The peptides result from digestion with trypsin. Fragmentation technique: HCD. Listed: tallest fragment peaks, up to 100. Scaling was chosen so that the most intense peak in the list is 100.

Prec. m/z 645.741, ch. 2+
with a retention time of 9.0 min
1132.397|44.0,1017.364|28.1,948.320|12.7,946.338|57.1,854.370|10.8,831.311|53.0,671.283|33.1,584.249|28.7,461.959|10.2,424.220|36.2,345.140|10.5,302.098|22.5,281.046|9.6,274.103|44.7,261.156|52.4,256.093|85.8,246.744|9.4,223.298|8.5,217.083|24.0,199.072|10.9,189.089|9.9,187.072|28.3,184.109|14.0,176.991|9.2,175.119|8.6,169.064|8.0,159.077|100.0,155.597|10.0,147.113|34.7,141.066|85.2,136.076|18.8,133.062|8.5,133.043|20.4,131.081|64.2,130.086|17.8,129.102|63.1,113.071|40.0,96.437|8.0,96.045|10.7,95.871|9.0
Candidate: GTDADC(+57.02)SC(+57.02)YNK (0.99)
PTMs: carbamidomethylation on C6 and carbamidomethylation on C8 | Theoretical neutral mass: 1289.4653 Da | Explained intensity: 81% | Cleavages seen: 9 of 10 | Stretches of unproven order: G1-T2
Ion assignments: 147.113 = y1, 261.156 = y2, 424.220 = y3, 584.249 = y4, 671.283 = y5, 831.311 = y6, 946.338 = y7, 1132.397 = y9, 159.077 = b2, 274.103 = b3, 345.140 = b4, 129.102 = y1-H2O, 130.086 = y1-NH3, 141.066 = b2-H2O, 256.093 = b3-H2O, 131.081 = a2, 187.072 = int. DA, 199.072 = int. TD-H2O, 217.083 = int. TD, 302.098 = int. DAD, 133.043 = imm C(cam), 136.076 = imm Y